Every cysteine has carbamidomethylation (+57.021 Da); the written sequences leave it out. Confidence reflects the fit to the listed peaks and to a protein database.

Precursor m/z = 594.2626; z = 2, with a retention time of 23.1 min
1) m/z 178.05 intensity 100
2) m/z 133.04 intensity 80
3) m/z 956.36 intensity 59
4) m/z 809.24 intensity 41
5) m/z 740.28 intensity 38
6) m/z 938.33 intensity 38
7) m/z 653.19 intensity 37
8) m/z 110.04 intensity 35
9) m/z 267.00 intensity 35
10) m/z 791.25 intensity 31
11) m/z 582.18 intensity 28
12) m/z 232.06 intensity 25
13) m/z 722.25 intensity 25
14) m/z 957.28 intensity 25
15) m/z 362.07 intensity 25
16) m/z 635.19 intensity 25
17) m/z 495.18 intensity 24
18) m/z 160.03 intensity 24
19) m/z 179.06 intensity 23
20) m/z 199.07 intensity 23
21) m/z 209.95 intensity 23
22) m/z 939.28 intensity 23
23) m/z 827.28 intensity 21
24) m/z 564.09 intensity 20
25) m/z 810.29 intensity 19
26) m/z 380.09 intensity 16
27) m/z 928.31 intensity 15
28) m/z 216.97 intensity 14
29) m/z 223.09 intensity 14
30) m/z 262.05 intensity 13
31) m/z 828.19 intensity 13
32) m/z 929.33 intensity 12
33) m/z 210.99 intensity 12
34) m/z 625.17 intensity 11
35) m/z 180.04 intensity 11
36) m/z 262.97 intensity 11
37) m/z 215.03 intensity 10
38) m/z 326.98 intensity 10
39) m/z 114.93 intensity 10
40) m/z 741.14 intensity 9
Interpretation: HELDSASSEVN
How sure: high, 99%
Mods: none
Molecular formula: C47H74N14O22
Monoisotopic mass: 1186.5102 Da
Mass error: +0.4 ppm
Explained intensity: 67%
Observed mass: 1186.511 Da
Ions assigned:
mz,ion
133.04,y1
956.36,b9
809.24,b8-H2O
740.28,b7
938.33,b9-H2O
653.19,b6
267.00,b2
791.25,y8-NH3
582.18,b5
232.06,y2
722.25,b7-H2O
957.28,b9 M+1
362.07,b3-H2O
635.19,b6-H2O
495.18,b4
939.28,b9-H2O M+1
827.28,b8
564.09,b5-H2O
810.29,b8-H2O M+1
380.09,b3
928.31,a9
828.19,b8 M+1
215.03,y2-NH3
114.93,y1-H2O
741.14,b7 M+1

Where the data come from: Protease used: trypsin. Note that fragmentation was by HCD. Low-resolution MS/MS; allow 0.5 m/z on fragment masses.